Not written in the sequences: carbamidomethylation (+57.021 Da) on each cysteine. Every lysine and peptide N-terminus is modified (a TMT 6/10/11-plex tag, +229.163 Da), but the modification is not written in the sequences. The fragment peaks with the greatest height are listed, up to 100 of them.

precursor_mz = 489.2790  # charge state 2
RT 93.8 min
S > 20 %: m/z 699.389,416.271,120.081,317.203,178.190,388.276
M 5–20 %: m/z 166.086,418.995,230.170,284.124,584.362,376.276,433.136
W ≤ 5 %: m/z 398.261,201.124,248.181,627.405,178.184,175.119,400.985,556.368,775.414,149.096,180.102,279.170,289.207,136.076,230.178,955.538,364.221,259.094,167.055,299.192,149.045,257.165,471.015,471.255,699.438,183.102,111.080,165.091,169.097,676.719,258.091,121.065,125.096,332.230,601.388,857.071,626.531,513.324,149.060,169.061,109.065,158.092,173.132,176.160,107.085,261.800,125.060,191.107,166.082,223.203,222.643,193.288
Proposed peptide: SVPADIF
Match probability: 0.98
Monoisotopic mass: 976.5432 Da
Precursor error: +0.2 ppm
Explained intensity: 70%
Bond coverage: 6 of 6
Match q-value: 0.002
From protein: Fibulin-5 (FBLN5, Q9UBX5)
Organism: Homo sapiens
Observed mass: 976.543 Da
Specificity: one end was not made by the enzyme
Order not fixed by the main ion series: none
Labelled peaks: imm F = 120.081, y1 = 166.086, PA internal = 169.097, whole tag = 230.170, y2 = 279.170, PAD internal = 284.124, a1 = 289.207, b1 = 317.203, a2 = 388.276, b2-H2O = 398.261, b2 = 416.271, b3 = 513.324, a4 = 556.368, b4 = 584.362, b5 = 699.389

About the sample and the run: Taxon: Homo sapiens. Proteolysis was carried out with trypsin. The instrument was Q Exactive, and the fragmentation method was HCD.